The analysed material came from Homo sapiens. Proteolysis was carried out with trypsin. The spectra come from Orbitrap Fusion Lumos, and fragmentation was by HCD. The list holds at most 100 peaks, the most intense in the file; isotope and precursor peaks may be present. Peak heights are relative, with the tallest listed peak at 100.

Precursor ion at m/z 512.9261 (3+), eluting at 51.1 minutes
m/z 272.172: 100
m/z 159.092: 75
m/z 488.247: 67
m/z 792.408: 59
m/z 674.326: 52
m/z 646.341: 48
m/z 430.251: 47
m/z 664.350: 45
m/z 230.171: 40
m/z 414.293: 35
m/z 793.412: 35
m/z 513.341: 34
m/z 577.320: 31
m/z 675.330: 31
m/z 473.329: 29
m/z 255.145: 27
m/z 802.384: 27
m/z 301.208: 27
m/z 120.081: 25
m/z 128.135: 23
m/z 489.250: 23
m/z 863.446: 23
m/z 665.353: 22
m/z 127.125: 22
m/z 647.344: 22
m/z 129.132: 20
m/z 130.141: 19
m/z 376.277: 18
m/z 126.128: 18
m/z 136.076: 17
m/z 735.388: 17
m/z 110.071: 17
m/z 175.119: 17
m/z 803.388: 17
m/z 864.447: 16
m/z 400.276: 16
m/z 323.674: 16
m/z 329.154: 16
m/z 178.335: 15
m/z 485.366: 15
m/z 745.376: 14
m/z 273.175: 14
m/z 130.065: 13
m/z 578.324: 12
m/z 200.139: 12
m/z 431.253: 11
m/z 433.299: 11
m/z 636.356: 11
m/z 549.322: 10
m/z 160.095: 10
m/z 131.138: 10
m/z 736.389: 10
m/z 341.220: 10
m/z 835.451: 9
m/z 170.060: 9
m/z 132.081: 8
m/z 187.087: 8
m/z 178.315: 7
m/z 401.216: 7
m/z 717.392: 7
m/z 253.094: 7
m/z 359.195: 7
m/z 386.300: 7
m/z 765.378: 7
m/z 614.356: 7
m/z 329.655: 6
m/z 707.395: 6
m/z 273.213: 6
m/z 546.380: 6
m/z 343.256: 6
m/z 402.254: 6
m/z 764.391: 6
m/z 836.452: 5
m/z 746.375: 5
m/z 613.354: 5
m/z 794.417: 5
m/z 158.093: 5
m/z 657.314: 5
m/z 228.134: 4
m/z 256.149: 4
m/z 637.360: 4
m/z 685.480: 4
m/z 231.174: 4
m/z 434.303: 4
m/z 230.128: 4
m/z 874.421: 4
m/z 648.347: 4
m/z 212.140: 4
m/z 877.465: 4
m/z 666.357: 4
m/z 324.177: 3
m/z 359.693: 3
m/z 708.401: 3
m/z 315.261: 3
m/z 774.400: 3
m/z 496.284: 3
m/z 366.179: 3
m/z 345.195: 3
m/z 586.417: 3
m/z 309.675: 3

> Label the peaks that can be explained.
120.08 is F immonium; 126.13 is reporter; 127.13 is reporter; 128.14 is reporter; 129.13 is reporter; 130.14 is reporter; 131.14 is reporter; 158.09 is y1-17; 159.09 is W immonium; 160.10 is W immonium iso1; 175.12 is y1; 230.17 is cleaved tag; 231.17 is cleaved tag iso1; 255.15 is y2-17; 256.15 is y2-17 iso1; 272.17 is y2; 273.18 is y2 iso1; 273.21 is a1; 301.21 is b1; 329.15 is y5-17^2; 329.66 is y5-17^2 iso1; 401.22 is y3; 402.25 is a2; 430.25 is b2; 431.25 is b2 iso1; 488.25 is y4; 489.25 is y4 iso1; 549.32 is a3; 577.32 is b3; 578.32 is b3 iso1; 636.36 is a4; 637.36 is a4 iso1; 646.34 is b4-18; 647.34 is b4-18 iso1; 648.35 is b4-18 iso2; 664.35 is b4; 665.35 is b4 iso1; 666.36 is b4 iso2; 674.33 is y5; 675.33 is y5 iso1; 707.40 is a5; 708.40 is a5 iso1; 735.39 is b5; 736.39 is b5 iso1; 774.40 is b6-18; 792.41 is b6; 793.41 is b6 iso1; 794.42 is b6 iso2; 802.38 is y7; 803.39 is y7 iso1; 835.45 is a7; 836.45 is a7 iso1; 863.45 is b7; 864.45 is b7 iso1

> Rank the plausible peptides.
(tmt)-AEFSAGAWSEPR
Certainty: 0.99
Close rivals: none found

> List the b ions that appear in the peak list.
b1, b2, b3, b4, b5, b6 and b7.

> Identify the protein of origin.
ADP-ribosylation factor-like protein 6-interacting protein 6 (ARL6IP6, Q8N6S5), residues 57 to 68.

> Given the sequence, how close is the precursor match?
The m/z should be 512.9263 in theory, so the error is -0.4 ppm.

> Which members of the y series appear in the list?
y1, y2, y3, y4, y5 and y7.